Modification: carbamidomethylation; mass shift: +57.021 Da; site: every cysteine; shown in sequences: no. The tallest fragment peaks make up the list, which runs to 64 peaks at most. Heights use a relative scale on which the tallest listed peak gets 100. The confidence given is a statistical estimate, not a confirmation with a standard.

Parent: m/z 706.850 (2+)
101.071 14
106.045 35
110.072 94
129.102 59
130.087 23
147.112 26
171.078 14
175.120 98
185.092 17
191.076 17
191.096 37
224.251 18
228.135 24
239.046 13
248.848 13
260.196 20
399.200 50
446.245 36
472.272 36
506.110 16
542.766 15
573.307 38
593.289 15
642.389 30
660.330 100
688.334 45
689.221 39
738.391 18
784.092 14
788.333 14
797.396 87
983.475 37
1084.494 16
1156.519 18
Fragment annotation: 660.330 = y6; 175.120 = y1; 110.072 = immonium H; 797.396 = y7; 399.200 = y7^2+; 573.307 = y5; 983.475 = y8; 228.135 = b3; 593.289 = y10^2+; 542.766 = y9^2+; 101.071 = a2
Candidate peptides:
* GAVTTWHSTPAER 99%
Explained intensity: 50% | Backbone bonds with an ion: 7 of 12 | Protein match: HTH-type transcriptional repressor NicS (nicS2, A0ABY3ZCK3) | Protein positions: 167-179 | Species: Streptomyces rimosus | Measured neutral mass: 1411.685 Da

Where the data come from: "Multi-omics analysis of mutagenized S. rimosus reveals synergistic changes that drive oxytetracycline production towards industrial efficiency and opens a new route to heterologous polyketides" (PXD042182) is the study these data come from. Source organism: Streptomyces rimosus subsp. rimosus. The sample: material: cells. Proteins were cut into peptides with trypsin. Instrument for these spectra: Q Exactive HF. Multiply charged fragments may be listed at their singly charged m/z, since the data were charge-deconvoluted.